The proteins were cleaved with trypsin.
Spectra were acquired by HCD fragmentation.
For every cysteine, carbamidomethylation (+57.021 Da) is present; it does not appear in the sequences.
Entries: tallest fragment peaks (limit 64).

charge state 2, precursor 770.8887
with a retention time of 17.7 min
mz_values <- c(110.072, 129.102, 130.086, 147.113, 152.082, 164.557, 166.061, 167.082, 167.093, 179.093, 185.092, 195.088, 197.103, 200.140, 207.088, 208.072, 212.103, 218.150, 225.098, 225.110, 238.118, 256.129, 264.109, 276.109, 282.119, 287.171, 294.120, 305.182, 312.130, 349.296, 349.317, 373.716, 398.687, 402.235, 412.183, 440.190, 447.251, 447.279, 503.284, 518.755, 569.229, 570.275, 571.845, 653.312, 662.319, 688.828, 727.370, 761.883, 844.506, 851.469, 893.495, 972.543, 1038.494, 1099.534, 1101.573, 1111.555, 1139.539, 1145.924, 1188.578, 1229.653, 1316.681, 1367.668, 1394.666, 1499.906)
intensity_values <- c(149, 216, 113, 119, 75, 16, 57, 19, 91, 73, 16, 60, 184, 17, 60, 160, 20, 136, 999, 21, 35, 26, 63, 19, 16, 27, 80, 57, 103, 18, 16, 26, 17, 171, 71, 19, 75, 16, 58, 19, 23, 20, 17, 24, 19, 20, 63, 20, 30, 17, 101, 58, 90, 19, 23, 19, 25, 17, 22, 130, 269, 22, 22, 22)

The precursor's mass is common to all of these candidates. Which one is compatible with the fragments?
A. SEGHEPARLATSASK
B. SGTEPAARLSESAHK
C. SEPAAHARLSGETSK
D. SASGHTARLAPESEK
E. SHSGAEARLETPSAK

E

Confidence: 0.99
Ion assignments: 225.098 b2 | 1316.681 y13 | 129.102 y1-H2O | 197.103 a2 | 402.235 y4 | 110.072 immonium H | 218.150 y2 | 1229.653 y12 | 147.113 y1 | 130.086 y1-NH3 | 312.130 b3 | 1038.494 b10 | 294.120 b3-H2O | 727.370 y14 2+ | 264.109 int(HSG-H2O) | 207.088 b2-H2O | 972.543 y9 | 503.284 y5 | 305.182 y3 | 238.118 int(PSA-H2O) | 287.171 y3-H2O | 256.129 int(PSA) | 1139.539 b11 | 653.312 b13-H2O 2+ | 569.229 b6 | 1394.666 b14 | 688.828 b14-H2O 2+ | 761.883 p-H2O 2+ | 570.275 b11 2+ | 1111.555 a11 | 440.190 b5 | 662.319 b13 2+ | 167.082 int(PS-H2O) | 398.687 b8 2+ | 200.140 y2-H2O | 282.119 int(HSG) | 185.092 int(PS)